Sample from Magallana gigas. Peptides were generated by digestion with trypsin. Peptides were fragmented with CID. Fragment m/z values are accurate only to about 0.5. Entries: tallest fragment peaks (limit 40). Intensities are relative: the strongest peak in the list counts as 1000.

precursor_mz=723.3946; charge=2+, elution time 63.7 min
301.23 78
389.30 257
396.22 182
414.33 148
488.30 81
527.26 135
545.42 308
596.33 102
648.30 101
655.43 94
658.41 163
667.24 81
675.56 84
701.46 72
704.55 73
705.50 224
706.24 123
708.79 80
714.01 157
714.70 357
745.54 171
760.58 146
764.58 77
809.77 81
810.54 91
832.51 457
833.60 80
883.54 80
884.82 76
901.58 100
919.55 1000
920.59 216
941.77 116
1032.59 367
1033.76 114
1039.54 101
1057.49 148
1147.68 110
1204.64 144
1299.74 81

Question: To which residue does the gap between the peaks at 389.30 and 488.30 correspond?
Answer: The match is valine (V): gap 99.00, residue mass 99.07.

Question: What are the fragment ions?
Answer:
- 389.30: y3
- 488.30: y4
- 545.42: y5
- 658.41: y6
- 745.54: y7
- 832.51: y8
- 919.55: y9
- 1032.59: y10
- 1147.68: y11
- 1204.64: y12
- 667.24: y14++
- 414.33: b5
- 527.26: b6
- 701.46: b8
- 1057.49: b12
- 1299.74: b14
- 396.22: b5-H2O
- 596.33: b7-H2O
- 883.54: b10-H2O
- 1039.54: b12-H2O
- 901.58: b10 or y9-H2O
- 714.70: precursor-H2O++
- 833.60: y8 M+1
- 920.59: y9 M+1
- 1033.76: y10 M+1

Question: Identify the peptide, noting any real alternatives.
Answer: IGAGDLSSSLGVLEK (confidence 99%)

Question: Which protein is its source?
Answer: Latrophilin-3 (A0A8W8NT09), residues 165 to 179 (other genes whose proteins hold it: 1).

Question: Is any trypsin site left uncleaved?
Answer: Missed sites: 0.

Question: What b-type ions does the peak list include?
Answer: b5, b6, b8, b12 and b14.

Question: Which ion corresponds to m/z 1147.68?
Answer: m/z 1147.68 corresponds to y11, i.e. the last 11 residues (DLSSSLGVLEK), charge 1+.